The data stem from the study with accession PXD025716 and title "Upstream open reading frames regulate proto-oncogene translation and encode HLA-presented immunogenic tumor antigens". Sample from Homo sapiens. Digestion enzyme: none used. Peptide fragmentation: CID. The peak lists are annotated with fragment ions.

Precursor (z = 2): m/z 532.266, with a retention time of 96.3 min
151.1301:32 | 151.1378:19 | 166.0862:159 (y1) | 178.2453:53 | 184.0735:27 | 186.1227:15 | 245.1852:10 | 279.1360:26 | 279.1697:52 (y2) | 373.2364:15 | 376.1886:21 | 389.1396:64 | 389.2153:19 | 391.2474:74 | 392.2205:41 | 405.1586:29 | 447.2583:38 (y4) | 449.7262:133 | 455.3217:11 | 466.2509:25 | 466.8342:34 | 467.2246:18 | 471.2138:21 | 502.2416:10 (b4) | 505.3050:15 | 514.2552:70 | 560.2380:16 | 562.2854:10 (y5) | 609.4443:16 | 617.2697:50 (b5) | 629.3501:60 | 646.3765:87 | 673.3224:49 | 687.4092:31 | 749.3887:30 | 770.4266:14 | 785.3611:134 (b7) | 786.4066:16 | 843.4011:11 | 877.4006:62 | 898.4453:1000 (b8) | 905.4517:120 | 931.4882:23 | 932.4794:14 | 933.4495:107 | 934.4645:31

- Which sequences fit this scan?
  APWFDPAIF
Confidence: 99%
Also possible: none in contention
Apparently also in the isolation window: ALMDEILM[+15.9949]L [z=2] - y2 279.1360, y3 392.2205, y4 505.3050, b5 560.2380, b6 673.3224, b7 786.4066